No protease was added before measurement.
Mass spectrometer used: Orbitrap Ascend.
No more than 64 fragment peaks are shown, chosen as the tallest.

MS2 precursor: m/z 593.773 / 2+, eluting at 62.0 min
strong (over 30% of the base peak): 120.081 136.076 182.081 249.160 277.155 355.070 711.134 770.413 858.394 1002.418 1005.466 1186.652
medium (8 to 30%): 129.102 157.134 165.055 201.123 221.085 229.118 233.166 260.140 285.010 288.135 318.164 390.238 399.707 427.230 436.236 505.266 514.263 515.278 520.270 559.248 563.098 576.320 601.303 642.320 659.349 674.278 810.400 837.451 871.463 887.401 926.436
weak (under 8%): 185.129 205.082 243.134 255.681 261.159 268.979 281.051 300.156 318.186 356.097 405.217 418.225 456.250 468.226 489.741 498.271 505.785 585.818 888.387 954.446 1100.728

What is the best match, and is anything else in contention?
#1 ALDGRETDFY	firm

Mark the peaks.
120.081,immonium F
136.076,immonium Y
157.134,a2
182.081,y1
185.129,b2
300.156,b3
642.320,b6
858.394,b8
1002.418,y8
1005.466,b9